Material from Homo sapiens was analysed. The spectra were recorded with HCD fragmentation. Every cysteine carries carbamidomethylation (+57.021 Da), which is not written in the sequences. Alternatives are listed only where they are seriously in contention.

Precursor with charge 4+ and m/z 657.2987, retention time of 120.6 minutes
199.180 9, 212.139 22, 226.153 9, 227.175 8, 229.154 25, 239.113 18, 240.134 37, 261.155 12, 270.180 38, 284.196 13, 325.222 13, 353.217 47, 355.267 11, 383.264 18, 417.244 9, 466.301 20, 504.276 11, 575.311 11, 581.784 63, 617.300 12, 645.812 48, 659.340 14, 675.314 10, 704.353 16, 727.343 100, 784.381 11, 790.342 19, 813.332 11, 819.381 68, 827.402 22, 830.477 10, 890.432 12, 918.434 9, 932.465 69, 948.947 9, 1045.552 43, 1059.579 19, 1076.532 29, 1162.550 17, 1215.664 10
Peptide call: GGDPTGTGSGGESIYGAPFKDEFHSR, probability 0.90
Precursor error: -2.8 ppm
Bonds covered: 9 of 25
Neutral mass: 2625.166 Da
Explained peaks: 581.784 -> y9^2; 617.300 -> y10^2; 645.812 -> y11^2; 675.314 -> y5; 727.343 -> y12^2; 790.342 -> y6; 827.402 -> y14^2; 918.434 -> y7; 948.947 -> y17^2; 1162.550 -> y9